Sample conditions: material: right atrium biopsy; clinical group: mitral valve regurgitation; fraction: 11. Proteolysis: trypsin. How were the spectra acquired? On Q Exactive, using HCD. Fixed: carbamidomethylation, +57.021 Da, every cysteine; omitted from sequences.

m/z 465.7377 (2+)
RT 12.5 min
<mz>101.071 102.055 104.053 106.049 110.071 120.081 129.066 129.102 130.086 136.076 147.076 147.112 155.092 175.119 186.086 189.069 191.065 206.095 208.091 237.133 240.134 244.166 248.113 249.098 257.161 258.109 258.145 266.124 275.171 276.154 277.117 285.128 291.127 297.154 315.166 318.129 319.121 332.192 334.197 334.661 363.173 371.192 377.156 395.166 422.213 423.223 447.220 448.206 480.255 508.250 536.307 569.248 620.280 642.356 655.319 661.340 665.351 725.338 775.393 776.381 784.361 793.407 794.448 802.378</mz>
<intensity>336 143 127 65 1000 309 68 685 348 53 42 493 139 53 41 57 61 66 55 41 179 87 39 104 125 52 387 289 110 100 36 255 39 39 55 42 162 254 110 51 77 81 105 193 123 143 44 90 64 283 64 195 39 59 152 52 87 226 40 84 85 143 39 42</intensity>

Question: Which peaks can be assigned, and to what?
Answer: [(147.112, "y1"), (276.154, "y2"), (423.223, "y3"), (536.307, "y4"), (665.351, "y5"), (793.407, "y6"), (266.124, "b2"), (395.166, "b3"), (508.250, "b4"), (655.319, "b5"), (784.361, "b6"), (129.102, "y1-H2O"), (130.086, "y1-NH3"), (258.145, "y2-H2O"), (775.393, "y6-H2O"), (776.381, "y6-NH3"), (248.113, "b2-H2O"), (249.098, "b2-NH3"), (377.156, "b3-H2O"), (480.255, "a4"), (258.109, "int QE"), (277.117, "int FE"), (371.192, "int QEI"), (101.071, "imm Q"), (102.055, "imm E"), (110.071, "imm H"), (120.081, "imm F")]

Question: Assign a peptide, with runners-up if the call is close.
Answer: HQEIFEK
Estimated probability: 0.99